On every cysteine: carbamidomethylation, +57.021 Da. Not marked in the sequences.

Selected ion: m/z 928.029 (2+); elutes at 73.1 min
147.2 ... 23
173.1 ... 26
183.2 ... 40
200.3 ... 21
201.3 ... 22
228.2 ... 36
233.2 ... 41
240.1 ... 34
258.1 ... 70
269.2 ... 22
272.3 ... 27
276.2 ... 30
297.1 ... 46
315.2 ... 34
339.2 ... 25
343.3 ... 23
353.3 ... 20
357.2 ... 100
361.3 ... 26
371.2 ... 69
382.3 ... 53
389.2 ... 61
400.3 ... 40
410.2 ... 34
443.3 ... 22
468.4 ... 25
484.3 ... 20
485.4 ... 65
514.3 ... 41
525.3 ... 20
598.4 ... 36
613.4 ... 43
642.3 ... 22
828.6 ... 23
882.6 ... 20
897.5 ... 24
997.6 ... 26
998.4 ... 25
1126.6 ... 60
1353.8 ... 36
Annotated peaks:
* 147.2 = y1
* 357.2 = y3
* 485.4 = y4
* 598.4 = y5
* 882.6 = y8
* 997.6 = y9
* 1126.6 = y10
* 1353.8 = y12
* 276.2 = b3
* 389.2 = b4
* 339.2 = y3-H2O
* 468.4 = y4-NH3
* 258.1 = b3-H2O
* 371.2 = b4-H2O
* 484.3 = b5-H2O
* 361.3 = a4
Interpretation: TSSLINIEDANVIKPLK
Estimated confidence: near certain, 99%
Other candidates: n/a
Modifications: none
Formula: C82H143N21O27
Theoretical neutral mass: 1854.0462 Da
Share of listed intensity explained: 48%
Bonds covered: 10 of 16
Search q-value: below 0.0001
Residues whose order the peaks leave open: T1-S3, N6-I7, A10-V12, P15-L16

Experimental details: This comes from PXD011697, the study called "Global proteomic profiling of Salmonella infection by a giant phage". Recorded for this sample: organism: Salmonella enterica serovar Typhimurium; material: cells; medium: M9CA medium with glucose. Digestion protease: trypsin. The instrument was Orbitrap Fusion Lumos. Fragment masses are of low resolution, good to about 0.5 m/z.